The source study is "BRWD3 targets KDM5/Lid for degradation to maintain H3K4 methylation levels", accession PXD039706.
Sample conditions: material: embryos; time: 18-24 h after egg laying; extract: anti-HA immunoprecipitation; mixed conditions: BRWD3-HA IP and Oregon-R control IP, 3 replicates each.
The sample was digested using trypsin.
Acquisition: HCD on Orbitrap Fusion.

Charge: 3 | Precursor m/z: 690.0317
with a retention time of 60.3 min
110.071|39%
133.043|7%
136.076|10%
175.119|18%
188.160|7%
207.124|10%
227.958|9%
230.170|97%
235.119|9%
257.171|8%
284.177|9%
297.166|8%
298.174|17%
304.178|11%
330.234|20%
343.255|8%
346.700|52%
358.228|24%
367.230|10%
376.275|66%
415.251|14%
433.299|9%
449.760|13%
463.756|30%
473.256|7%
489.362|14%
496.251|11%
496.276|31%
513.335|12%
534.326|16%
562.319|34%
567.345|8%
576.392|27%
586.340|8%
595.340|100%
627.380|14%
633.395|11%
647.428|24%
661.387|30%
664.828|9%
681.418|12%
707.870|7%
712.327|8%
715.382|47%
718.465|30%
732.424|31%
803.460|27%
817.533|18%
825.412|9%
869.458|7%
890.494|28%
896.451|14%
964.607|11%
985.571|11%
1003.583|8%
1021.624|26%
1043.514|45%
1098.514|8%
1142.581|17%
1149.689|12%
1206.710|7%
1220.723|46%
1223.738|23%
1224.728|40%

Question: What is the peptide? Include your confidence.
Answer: [+229.1629]-HEVPPHVFAITDSAYR [99%]

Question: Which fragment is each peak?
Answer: 175.119 = y1 +R; 496.251 = y4 +SAY; 712.327 = y6 +TD; 825.412 = y7 +I; 896.451 = y8 +A; 1043.514 = y9 +F; 1142.581 = y10 +V; 367.230 = b1 +[+229.1629]-H; 496.276 = b2 +E; 595.340 = b3 +V; 298.174 = b3²⁺; 346.700 = b4²⁺ +P; 463.756 = b6²⁺ +PH; 567.345 = a3; 110.071 = H immonium; 136.076 = Y immonium; 230.170 = intact tag

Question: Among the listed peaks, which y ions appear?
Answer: y1, y4, y6, y7, y8, y9 and y10.

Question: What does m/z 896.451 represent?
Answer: The peak at m/z 896.451 is the ion y8, which here means the last 8 residues (AITDSAYR), charge 1+.

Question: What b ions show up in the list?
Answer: b1, b2, b3, b4 and b6.

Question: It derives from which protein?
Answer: Myosin heavy chain, non-muscle (zip, Q99323), residues 195 to 210; it is shared, with other genes numbering 3.